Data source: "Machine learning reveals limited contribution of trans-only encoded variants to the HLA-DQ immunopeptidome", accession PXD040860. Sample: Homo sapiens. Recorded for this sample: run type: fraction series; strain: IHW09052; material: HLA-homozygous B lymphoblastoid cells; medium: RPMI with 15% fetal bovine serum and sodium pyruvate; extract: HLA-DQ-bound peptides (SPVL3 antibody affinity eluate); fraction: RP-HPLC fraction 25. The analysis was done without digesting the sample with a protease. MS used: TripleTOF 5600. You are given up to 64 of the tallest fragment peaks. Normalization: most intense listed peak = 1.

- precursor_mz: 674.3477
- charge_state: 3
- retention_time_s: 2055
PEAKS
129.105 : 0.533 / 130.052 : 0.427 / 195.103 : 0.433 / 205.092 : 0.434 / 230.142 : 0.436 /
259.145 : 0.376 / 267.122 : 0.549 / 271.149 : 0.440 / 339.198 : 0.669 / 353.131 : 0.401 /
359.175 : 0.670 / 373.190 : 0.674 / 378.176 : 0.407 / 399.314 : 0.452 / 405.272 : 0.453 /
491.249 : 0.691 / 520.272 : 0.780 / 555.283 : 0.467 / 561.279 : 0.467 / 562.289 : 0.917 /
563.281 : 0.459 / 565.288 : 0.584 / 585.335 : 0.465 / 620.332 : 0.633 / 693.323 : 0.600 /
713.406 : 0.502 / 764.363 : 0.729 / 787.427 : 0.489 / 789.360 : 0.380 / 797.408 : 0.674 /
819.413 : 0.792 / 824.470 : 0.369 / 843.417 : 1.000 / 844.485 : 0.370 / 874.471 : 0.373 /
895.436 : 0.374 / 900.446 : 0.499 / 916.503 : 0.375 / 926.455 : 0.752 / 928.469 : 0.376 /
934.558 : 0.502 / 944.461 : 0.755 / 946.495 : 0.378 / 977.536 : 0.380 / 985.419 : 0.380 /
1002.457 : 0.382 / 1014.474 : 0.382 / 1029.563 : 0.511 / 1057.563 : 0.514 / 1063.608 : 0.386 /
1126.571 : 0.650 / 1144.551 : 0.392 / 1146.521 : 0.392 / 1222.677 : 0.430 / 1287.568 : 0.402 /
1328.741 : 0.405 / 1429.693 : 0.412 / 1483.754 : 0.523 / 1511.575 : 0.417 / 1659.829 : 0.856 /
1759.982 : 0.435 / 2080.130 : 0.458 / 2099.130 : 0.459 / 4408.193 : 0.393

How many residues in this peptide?
Number of residues: 18.

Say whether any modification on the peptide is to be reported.
Negative.

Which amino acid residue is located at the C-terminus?
Asparagine, i.e. N.

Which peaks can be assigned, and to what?
y4 491.249
y5 +A 562.289
y6 +M 693.323
y7 +A 764.363
b3 +SDR 359.175
b5 +LI 585.335
b7 +EE 843.417
b8 +T 944.461
b9 +I 1057.563
b10 +S 1144.551
b12 +IA 1328.741
b16 1759.982
y9-H2O 946.495
b8-H2O 926.455
b9-H2O(2+) 520.272
b10-H2O 1126.571
b11-H2O(2+) 620.332
a9 1029.563

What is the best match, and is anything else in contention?
1) SDRLIEETISIAMATKEN (confidence 99%)